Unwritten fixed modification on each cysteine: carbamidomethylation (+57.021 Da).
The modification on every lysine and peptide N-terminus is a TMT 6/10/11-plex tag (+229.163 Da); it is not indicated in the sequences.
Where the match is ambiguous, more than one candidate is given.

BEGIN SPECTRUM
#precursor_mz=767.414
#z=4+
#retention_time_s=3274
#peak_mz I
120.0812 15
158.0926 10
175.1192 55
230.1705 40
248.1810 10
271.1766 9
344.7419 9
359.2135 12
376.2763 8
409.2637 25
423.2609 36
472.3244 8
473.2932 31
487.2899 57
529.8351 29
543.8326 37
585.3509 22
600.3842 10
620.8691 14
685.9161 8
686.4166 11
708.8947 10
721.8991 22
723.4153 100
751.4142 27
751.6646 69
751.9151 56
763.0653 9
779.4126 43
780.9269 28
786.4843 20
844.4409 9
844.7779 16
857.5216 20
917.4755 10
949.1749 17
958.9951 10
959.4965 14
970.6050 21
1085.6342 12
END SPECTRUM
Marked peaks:
y1 +R: 175.1192
y4 +ALL: 472.3244
y5 +Q: 600.3842
y7 +SV: 786.4843
y8 +A: 857.5216
y9 +L: 970.6050
y10 +D: 1085.6342
y13++ +FGR: 723.4153
y14++ +D: 780.9269
y17++ +ASD: 917.4755
b1 +E: 359.2135
b3++ +KE: 423.2609
b4++ +Q: 487.2899
b5++ +L: 543.8326
y1-NH3: 158.0926
y2-NH3: 271.1766
precursor-CH4SO++++: 751.4142
imm. F: 120.0812
tag ion: 230.1705
precursor-CH4SO++++ 13C: 751.6646
precursor-CH4SO++++ 13C2: 751.9151
Candidates, best first:
  EKEQLM[Oxidation]ASDDFGRDLASVQALLR: 99%
PTMs: oxidation on M6 | Theoretical neutral mass: 3065.6221 Da | Share of listed intensity explained: 67% | Bond coverage: 14 of 22 | Observed mass: 3065.627 Da | Order taken from the database: K2-E3, A7-D9, F11-R13, S17-V18, A20-L22

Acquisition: Organism(s): Mus musculus. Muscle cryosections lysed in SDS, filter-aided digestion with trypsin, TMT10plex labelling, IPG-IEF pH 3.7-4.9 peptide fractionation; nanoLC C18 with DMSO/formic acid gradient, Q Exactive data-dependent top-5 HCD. Experimental condition: strain: C57BL/6 background; material: tibialis anterior muscle; health: mixed: healthy and Duchenne muscular dystrophy models; time: 16 weeks of age; multiplexed genotypes: wild type, mdx, mdx52 (3 mice each); fraction: IEF fraction 39. Digest: trypsin. Fragmentation by HCD; spectra measured on Q Exactive.